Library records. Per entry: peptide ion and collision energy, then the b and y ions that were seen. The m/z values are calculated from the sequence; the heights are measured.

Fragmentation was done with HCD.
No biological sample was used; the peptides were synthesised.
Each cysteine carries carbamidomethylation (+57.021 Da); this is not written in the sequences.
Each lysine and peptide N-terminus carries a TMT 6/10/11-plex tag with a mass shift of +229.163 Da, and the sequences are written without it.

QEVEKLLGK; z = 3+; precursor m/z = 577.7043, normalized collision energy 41
330.236, 0.40 <y4++>
358.229, 0.63 <b1>
376.276, 0.61 <y1>
433.297, 1.00 <y2>
487.271, 0.87 <b2>
508.865, 0.38 <y5++>
536.824, 0.64 <b5++>
546.381, 0.81 <y3>
573.387, 0.26 <y6++>
586.340, 0.37 <b3>
593.366, 0.43 <b6++>
622.921, 0.31 <y7++>
649.908, 0.23 <b7++>
659.465, 0.53 <y4>
678.419, 0.08 <b8++>
687.442, 0.60 <y8++>
715.382, 0.51 <b4>

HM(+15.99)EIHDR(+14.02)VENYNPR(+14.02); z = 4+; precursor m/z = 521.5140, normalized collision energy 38
184.118, 0.07 <b1++>
189.135, 0.20 <y1>
257.636, 0.23 <b2++>
286.187, 0.33 <y2>
322.157, 0.28 <b3++>
367.229, 0.54 <b1>
400.230, 0.17 <y3>
443.222, 0.39 <y10+++>
480.916, 0.08 <y11+++>
504.742, 0.06 <b6++>
514.265, 0.08 <b2>
538.286, 0.26 <y8++>
563.294, 0.08 <y4>
595.799, 0.48 <y9++>
643.307, 0.22 <b3>
664.329, 1.00 <y10++>
677.337, 0.13 <y5>
720.871, 0.26 <y11++>
760.878, 0.06 <b10++>
785.392, 0.10 <y12++>
806.379, 0.08 <y6>

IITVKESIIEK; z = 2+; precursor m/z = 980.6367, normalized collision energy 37
343.254, 0.54 <b1>
376.276, 1.00 <y1>
456.338, 0.45 <b2>
505.318, 0.21 <y2>
557.386, 0.28 <b3>
615.397, 0.20 <b7++>
618.402, 0.31 <y3>
656.454, 0.18 <b4>
702.447, 0.16 <y8++>
809.513, 0.48 <y10++>
818.518, 0.32 <y5>
947.561, 0.22 <y6>
1013.712, 0.18 <b5>
1142.755, 0.25 <b6>
1304.819, 0.32 <y7>
1403.887, 0.17 <y8>
1504.935, 0.19 <y9>
1584.998, 0.17 <b10>
1618.019, 0.15 <y10>

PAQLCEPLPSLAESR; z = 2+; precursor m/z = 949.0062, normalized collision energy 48
175.119, 0.60 <y1>
262.151, 0.83 <y2>
327.223, 0.10 <b1>
391.194, 0.08 <y3>
398.260, 0.97 <b2>
462.231, 0.11 <y4>
526.319, 1.00 <b3>
575.315, 0.06 <y5>
639.403, 0.34 <b4>
662.347, 0.02 <y6>
759.400, 0.13 <y7>
799.433, 0.18 <b5>
928.476, 0.19 <b6>
969.536, 0.16 <y9>
1025.529, 0.04 <b7>
1098.579, 0.02 <y10>
1138.613, 0.02 <b8>

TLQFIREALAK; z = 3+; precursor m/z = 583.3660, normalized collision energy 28
331.218, 0.29 <b1>
376.276, 0.57 <y1>
444.302, 0.10 <b2>
447.313, 0.94 <y2>
494.811, 1.00 <b6++>
515.335, 0.13 <y7++>
559.332, 0.90 <b7++>
560.397, 0.38 <y3>
572.361, 0.19 <b3>
594.851, 0.39 <b8++>
631.434, 0.31 <y4>
651.393, 0.42 <b9++>
652.898, 0.21 <y9++>
686.911, 0.32 <b10++>
709.440, 0.33 <y10++>
719.429, 0.28 <b4>
760.477, 0.76 <y5>
832.513, 0.16 <b5>

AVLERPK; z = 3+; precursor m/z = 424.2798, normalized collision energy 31
237.168, 0.31 <y2++>
301.207, 0.11 <b1>
315.218, 0.30 <y3++>
376.276, 0.59 <y1>
379.740, 0.02 <y4++>
399.755, 0.49 <b5++>
400.276, 0.40 <b2>
436.282, 0.03 <y5++>
448.282, 0.08 <b6++>
473.328, 1.00 <y2>
485.816, 0.11 <y6++>
513.360, 0.36 <b3>
642.402, 0.29 <b4>

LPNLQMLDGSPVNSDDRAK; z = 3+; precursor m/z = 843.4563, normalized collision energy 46
302.211, 0.24 <y3++>
343.254, 1.00 <b1>
359.724, 0.20 <y4++>
376.276, 0.35 <y1>
440.307, 0.06 <b2>
447.313, 0.32 <y2>
554.350, 0.55 <b3>
603.414, 0.30 <y3>
615.836, 0.07 <y9++>
667.434, 0.19 <b4>
687.862, 0.10 <y11++>
718.441, 0.29 <y4>
795.493, 0.17 <b5>
833.468, 0.04 <y5>
920.500, 0.04 <y6>
926.533, 0.05 <b6>
1034.543, 0.05 <y7>
1133.611, 0.03 <y8>
1230.664, 0.06 <y9>
1374.718, 0.07 <y11>
1489.744, 0.02 <y12>

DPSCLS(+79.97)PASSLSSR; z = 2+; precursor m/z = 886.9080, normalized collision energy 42
175.119, 0.20 <y1>
262.151, 0.05 <y2>
345.197, 1.00 <b1>
349.183, 0.10 <y3>
442.250, 0.03 <b2>
462.267, 0.02 <y4>
529.282, 0.09 <b3>
549.299, 0.06 <y5>
636.331, 0.07 <y6>
689.313, 0.16 <b4>
707.368, 0.05 <y7>
802.397, 0.06 <b5>
804.421, 0.39 <y8>